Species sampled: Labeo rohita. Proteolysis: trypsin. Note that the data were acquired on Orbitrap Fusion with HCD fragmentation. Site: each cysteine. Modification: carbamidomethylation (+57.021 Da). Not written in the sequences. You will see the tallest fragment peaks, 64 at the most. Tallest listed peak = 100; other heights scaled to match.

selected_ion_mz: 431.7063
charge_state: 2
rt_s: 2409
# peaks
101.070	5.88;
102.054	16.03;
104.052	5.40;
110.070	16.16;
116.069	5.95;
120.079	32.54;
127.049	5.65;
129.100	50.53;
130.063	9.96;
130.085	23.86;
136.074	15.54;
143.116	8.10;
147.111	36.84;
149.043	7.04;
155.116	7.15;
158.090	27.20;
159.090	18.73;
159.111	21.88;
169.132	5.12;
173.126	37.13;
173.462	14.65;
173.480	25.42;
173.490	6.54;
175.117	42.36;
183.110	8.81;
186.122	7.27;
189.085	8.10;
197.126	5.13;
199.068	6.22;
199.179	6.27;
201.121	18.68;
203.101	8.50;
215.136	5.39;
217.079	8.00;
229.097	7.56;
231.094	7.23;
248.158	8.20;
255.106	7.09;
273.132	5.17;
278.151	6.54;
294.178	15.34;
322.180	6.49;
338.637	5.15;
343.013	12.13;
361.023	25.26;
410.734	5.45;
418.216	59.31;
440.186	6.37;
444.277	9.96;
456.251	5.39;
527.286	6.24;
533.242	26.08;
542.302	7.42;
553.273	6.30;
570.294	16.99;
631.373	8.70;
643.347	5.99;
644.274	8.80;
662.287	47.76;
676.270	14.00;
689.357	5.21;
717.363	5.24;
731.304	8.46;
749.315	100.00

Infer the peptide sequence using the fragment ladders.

The precursor has m/z 431.7063 and charge 2+, which gives a neutral mass of 861.398 Da.

y series, read from the C-terminus, beginning at water plus a proton (19.018):
y1 175.117: +156.099 = R
y3 418.216: +243.099 = a gap that fits D + Q, or E + N, or G + W (order open)
y4 533.242: +115.026 = D
y5 662.287: +129.045 = E
y6 749.315: +87.028 = S
Whole peptide (MH+) minus the last y ion: 113.09 = L/I

Together the steps give LSED[243.099 Da]R, with each open stretch written as its mass. L is written for L/I.

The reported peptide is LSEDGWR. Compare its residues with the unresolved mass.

GW accounts for the 243.099 gap (calc. 243.101).
The peptide's calculated mass is 861.398 Da.

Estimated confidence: 99%
Matched peaks: 102.054: immonium E; 158.090: y_1-NH3; 159.090: immonium W; 173.126: a_2; 175.117: y_1; 183.110: b_2-H2O; 189.085: int SE-CO; 199.068: int SE-H2O; 201.121: b_2; 217.079: int SE; 418.216: y_3; 533.242: y_4; 644.274: y_5-H2O; 662.287: y_5; 731.304: y_6-H2O; 749.315: y_6